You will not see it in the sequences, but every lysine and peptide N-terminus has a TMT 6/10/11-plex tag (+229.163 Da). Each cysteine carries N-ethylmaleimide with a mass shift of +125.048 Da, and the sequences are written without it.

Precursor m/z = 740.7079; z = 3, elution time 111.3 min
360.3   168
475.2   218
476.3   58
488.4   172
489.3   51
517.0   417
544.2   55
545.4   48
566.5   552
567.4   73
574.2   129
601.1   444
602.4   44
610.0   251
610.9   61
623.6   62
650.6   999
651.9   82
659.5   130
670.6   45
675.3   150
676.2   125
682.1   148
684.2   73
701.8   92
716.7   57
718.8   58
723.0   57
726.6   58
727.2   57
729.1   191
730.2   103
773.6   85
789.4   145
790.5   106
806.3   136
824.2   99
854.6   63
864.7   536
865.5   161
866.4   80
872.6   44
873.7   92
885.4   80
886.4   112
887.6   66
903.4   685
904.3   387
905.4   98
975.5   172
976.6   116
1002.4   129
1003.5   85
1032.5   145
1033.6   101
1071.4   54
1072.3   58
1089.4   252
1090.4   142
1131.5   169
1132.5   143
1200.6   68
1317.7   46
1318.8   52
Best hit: FSPDLWGVSVCTVDGQR
Est. probability: 99%
PTMs: only the fixed ones
Calculated mass: 2219.0884 Da
Intensity explained: 76%
Source protein: Glutaminase kidney isoform, mitochondrial (Gls, D3Z7P3)
Residues: 261-277
Measured neutral mass: 2219.102 Da
Peak identities: b10-H2O++ at 650.6, y7 at 903.4, b8++ at 566.5, b13-H2O++ at 864.7, b9-H2O++ at 601.1, b7++ at 517.0, y7 13C at 904.3, y9 at 1089.4, b9++ at 610.0, y4 at 475.2, b6 at 975.5, b6++ at 488.4, b8 at 1131.5, y3 at 360.3, y6 at 675.3, b7 at 1032.5, b5 at 789.4, b8 13C at 1132.5, y9 13C at 1090.4, b10++ at 659.5, y8 at 1002.4, y5 at 574.2, b6 13C at 976.6, y7-NH3 at 886.4, b7 13C at 1033.6, b12++ at 824.2, b13++ at 873.7, b11++ at 773.6, y8 13C at 1003.5, y7-H2O at 885.4, b9-H2O at 1200.6, y7-NH3 13C at 887.6, y4 13C at 476.3, y9++ at 545.4, b10 at 1317.7

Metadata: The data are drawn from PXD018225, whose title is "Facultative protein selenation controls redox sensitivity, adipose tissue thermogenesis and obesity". Derived from Mus musculus. Digestion of the proteins employed trypsin. Fragmentation by CID; spectra measured on LTQ Orbitrap Velos. Fragment masses are of low resolution, good to about 0.5 m/z.